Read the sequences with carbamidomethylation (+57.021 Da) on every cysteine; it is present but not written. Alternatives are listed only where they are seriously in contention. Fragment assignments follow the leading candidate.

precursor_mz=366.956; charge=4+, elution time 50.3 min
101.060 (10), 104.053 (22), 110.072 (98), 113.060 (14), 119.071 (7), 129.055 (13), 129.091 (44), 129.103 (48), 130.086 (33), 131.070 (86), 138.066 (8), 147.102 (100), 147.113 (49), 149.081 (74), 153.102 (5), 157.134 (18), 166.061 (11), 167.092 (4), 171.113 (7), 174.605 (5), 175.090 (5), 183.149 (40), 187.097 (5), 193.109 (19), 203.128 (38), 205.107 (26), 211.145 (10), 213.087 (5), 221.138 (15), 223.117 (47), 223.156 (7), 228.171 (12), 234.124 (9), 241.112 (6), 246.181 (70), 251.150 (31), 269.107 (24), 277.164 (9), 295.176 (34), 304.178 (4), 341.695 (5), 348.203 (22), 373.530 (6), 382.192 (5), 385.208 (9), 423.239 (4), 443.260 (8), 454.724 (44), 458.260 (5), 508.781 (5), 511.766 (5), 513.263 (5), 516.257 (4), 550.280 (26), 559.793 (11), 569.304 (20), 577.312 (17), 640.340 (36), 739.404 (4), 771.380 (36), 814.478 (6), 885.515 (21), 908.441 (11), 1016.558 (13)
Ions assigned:
mz,ion
147.113,y1
246.181,y2
458.260,y4
814.478,y7
885.515,y8
443.260,y8(2+)
1016.558,y9
508.781,y9(2+)
577.312,y10(2+)
385.208,y10(3+)
341.695,y12(4+)
129.103,y1-18
130.086,y1-17
228.171,y2-18
171.113,a2
348.203,int PLH
382.192,int LHM
550.280,int PLHMA
104.053,imm. M
110.072,imm. H
Candidates:
- TPLHMASLRPDVK | 99%
Mods: none | Elemental formula: C64H109N19O18S | Theoretical neutral mass: 1463.7919 Da | Explained intensity: 34% | Bond coverage: 8 of 12 | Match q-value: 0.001 | Taxon: Chlamydomonas reinhardtii | Order not fixed by the main ion series: P2-L3, S7-R9, P10-D11

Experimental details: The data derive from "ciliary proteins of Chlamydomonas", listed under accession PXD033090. The sample was obtained from Chlamydomonas reinhardtii. The proteins underwent trypsin digestion. Precursors were fragmented using HCD; instrument: Q Exactive HF.